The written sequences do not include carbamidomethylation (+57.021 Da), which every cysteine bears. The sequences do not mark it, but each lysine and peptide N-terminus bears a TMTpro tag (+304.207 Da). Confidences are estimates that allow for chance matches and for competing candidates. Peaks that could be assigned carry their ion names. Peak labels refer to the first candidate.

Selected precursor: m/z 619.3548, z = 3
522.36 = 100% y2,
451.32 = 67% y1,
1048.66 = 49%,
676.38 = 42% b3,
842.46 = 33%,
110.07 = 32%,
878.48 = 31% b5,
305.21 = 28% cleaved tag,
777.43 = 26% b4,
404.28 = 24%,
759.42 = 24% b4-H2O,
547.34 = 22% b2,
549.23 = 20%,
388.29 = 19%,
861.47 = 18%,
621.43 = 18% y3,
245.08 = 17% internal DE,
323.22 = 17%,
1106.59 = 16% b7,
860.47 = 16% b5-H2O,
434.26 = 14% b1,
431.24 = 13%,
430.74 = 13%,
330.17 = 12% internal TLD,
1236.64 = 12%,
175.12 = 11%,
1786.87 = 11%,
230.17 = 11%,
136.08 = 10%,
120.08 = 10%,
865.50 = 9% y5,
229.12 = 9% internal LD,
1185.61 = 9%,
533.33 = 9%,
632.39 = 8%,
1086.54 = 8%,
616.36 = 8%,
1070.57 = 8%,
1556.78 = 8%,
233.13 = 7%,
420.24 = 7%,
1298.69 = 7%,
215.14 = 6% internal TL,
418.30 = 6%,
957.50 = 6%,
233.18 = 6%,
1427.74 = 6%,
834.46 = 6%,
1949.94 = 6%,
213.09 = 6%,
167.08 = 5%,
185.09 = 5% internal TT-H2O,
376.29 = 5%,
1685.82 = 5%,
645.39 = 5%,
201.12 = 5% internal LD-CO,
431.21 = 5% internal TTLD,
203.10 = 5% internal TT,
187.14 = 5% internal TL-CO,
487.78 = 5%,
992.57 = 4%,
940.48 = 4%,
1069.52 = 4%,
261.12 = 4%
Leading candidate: ELETTLDEVAK, probability 99%
Modified residues: only the fixed ones
Molecular formula: C69[13C]14H140N14[15N]4O28
Theoretical neutral mass: 1855.0436 Da
Precursor mass error: -0.5 ppm
Protein: Methionine aminopeptidase 2 (METAP2, A0A9F2PMA7)
Protein positions: 62-72
Protein's organism: Python bivittatus
Neutral mass: 1855.043 Da
Residues whose order the peaks leave open: none

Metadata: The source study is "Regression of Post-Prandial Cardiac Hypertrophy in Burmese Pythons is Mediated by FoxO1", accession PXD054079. The sample comes from Python bivittatus. Recorded for this sample: material: heart ventricle tissue; mixed: pooled feeding timepoints (TMT multiplex). The digesting enzyme was trypsin. Mass spectrometer: Q Exactive HF-X. Where isotope peaks gave a fragment's charge, it was converted to its singly charged m/z.